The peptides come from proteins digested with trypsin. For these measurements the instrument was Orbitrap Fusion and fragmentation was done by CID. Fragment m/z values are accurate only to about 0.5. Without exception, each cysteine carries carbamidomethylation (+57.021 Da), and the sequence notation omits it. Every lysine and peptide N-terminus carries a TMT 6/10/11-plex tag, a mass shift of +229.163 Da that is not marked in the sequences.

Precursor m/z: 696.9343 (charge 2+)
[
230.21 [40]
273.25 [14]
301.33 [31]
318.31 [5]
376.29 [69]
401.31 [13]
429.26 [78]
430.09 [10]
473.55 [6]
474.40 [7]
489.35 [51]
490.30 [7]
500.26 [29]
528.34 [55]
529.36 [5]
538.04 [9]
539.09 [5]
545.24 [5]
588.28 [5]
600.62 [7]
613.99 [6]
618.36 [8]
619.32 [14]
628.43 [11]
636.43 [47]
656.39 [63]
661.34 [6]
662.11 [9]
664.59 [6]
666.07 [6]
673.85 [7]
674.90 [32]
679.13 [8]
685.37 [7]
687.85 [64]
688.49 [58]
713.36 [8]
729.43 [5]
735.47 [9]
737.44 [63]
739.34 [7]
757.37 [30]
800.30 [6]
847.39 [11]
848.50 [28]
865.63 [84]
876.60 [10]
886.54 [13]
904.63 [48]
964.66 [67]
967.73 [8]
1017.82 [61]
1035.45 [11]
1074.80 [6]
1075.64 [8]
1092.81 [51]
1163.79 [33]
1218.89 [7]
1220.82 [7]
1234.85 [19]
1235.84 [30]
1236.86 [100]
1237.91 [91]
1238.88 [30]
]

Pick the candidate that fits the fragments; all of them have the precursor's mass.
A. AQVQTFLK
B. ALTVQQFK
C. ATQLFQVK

The answer is A, AQVQTFLK.

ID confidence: confident, 99%
Fragment ions: {"273.25": "a1", "301.33": "b1", "376.29": "y1", "401.31": "a2", "429.26": "b2", "430.09": "b2 iso1", "489.35": "y2", "490.30": "y2 iso1", "500.26": "a3", "528.34": "b3", "529.36": "b3 iso1", "538.04": "y7-H2O++", "618.36": "y3-H2O", "619.32": "y3-NH3", "628.43": "a4", "636.43": "y3", "656.39": "b4", "687.85": "precursor-H2O++", "729.43": "a5", "737.44": "y4", "739.34": "b5-H2O", "757.37": "b5", "848.50": "y5-NH3", "865.63": "y5", "886.54": "b6-H2O", "904.63": "b6", "964.66": "y6", "1074.80": "y7-H2O", "1075.64": "y7-NH3", "1092.81": "y7"}